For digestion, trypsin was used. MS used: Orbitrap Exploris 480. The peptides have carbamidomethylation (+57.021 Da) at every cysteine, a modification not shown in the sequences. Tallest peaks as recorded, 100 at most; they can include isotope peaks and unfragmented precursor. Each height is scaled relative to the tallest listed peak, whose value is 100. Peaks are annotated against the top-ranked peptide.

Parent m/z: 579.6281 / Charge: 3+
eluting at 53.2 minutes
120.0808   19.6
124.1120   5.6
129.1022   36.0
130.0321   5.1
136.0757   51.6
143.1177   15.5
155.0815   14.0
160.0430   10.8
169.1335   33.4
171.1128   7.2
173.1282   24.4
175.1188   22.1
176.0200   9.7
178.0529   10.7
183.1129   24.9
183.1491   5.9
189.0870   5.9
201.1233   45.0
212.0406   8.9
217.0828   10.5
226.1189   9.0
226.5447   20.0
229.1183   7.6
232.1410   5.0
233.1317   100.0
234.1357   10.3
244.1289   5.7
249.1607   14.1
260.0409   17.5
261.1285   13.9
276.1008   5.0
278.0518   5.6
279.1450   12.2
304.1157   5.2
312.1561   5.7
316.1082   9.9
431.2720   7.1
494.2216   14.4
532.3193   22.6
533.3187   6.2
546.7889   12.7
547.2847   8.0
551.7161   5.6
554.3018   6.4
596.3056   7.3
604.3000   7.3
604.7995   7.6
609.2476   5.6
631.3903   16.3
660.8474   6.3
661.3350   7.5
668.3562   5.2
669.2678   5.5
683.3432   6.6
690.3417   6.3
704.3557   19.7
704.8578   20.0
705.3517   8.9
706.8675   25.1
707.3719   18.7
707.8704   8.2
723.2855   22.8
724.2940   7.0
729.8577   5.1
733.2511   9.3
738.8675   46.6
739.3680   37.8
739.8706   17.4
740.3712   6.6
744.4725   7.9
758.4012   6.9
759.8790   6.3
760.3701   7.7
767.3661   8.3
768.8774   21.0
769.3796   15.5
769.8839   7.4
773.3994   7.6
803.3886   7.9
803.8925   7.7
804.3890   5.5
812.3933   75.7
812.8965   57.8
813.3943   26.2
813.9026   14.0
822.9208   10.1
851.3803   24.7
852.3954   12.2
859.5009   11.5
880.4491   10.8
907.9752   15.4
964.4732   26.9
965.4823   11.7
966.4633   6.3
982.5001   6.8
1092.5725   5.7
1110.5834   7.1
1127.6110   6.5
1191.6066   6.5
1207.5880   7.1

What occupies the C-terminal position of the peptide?
R = arginine.

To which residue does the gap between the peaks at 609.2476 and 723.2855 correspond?
Taking the difference yields 114.0379, in agreement with asparagine (N), residue mass 114.0429.

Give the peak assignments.
a2 = 173.1282, y1 = 175.1188, b2-H2O = 183.1129, b2 = 201.1233, y2 = 232.1410, int(SES) = 304.1157, b3-H2O = 312.1561, y4 = 494.2216, y9++ = 546.7889, y10++ = 604.3000, y10++ 13C = 604.7995, y5 = 609.2476, y11++ = 660.8474, y12++ = 704.3557, y12++ 13C = 704.8578, y6 = 723.2855, y6 13C = 724.2940, y13-H2O++ = 759.8790, y13-NH3++ = 760.3701, y13++ = 768.8774, y13++ 13C = 769.3796, y13++ 13C2 = 769.8839, b7 = 773.3994, y14-H2O++ = 803.3886, y14-H2O++ 13C = 803.8925, y14-H2O++ 13C2 = 804.3890, y14++ = 812.3933, y14++ 13C = 812.8965, y14++ 13C2 = 813.3943, y14++ 13C3 = 813.9026, y7 = 851.3803, y8 = 964.4732, y8 13C = 965.4823, y9 = 1092.5725, y10 = 1207.5880

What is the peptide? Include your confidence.
ISESLDKLKNDMMGR (confidence 0.99)
Another precursor seems to contribute: M(ox)IPGMGGAM(ox)DLVTGAKR/3 at m/z 579.62, with b2 = 261.1285, y4 = 431.2720, y5 = 532.3193, y6 = 631.3903, y7 = 744.4725, y8 = 859.5009, y12 = 1191.6066